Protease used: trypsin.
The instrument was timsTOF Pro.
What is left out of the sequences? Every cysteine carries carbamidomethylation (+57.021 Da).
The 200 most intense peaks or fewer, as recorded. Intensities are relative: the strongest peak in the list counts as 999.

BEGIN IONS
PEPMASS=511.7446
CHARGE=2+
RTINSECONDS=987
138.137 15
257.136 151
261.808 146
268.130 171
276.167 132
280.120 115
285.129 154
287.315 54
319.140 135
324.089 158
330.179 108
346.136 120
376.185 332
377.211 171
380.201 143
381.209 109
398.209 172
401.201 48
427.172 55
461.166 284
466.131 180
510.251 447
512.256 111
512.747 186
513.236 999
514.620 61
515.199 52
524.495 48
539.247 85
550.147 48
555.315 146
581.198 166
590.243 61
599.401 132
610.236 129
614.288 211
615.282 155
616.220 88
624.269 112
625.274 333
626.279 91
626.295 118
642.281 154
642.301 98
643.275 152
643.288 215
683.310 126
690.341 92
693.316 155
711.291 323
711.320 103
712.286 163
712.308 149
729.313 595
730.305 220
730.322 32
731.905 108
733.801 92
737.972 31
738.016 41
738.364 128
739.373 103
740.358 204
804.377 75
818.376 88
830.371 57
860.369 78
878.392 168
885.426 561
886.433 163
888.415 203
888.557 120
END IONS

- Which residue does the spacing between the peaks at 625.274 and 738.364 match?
  The gap comes to 113.090. The residue that fits is leucine or isoleucine (L/I), residue mass 113.084.

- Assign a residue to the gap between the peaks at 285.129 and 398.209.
  Observed difference: 113.080. Matching residue: leucine or isoleucine (L/I). Residue mass: 113.084.

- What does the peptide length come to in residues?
  Number of residues: 8.

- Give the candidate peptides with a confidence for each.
  HFIDESFK (confidence 99%)

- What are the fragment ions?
  257.136 a2 | 276.167 y2-18 | 285.129 b2 | 376.185 internal-FID | 380.201 b3-18 | 381.209 y3 | 398.209 b3 | 614.288 a5 | 624.269 b5-18 | 625.274 y5 | 626.279 y5 isotope | 642.281 b5 | 729.313 b6 | 730.322 b6 isotope | 738.364 y6 | 739.373 y6 isotope | 885.426 y7 | 886.433 y7 isotope

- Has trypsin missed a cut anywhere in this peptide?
  None present.

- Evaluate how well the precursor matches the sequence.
  The mass error is -12.0 ppm, as the calculated m/z is 511.7507.

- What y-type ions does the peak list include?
  y3, y5, y6 and y7.

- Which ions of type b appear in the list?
  b2, b3, b5 and b6.